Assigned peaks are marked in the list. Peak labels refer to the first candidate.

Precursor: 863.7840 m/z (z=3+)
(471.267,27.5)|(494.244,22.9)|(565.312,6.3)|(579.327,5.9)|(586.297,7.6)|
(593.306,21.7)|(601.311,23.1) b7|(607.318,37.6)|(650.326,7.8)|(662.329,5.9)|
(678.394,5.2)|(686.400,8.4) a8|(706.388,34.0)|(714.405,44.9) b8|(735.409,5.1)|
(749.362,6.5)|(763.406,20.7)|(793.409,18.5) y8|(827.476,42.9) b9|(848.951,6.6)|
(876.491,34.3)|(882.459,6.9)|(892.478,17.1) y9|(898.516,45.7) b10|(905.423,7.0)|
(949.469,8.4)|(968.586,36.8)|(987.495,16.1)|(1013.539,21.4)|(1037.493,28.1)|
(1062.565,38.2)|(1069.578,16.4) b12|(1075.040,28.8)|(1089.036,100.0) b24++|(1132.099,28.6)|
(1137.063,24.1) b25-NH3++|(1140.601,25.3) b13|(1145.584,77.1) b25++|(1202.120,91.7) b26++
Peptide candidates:
* KAGGVGMILANGASNGEGLVGDAHLIPA [0.90]
PTMs: none
Elemental formula: C111H185N33O36S
Monoisotopic mass: 2588.3381 Da
Protein: Subtilisin-like protease SBT1.6 (SBT1.6, O49607)
Residues: 415-442
Protein's organism: Arabidopsis thaliana
Neutral mass: 2588.330 Da
Cleavage: one end was not made by the enzyme
Residues the ladder does not order: K1-M7, N11-G12, S14-L19, G21-H24, P27-A28

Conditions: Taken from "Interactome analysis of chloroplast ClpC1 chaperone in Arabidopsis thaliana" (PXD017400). The sample was taken from Arabidopsis thaliana. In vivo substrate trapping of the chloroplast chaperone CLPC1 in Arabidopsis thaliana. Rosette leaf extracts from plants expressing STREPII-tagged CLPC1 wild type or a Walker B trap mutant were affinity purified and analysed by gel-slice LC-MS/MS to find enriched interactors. Conditions of this sample: material: rosette leaf, StrepTactin affinity eluate. The proteins underwent trypsin digestion. MS used: Q Exactive.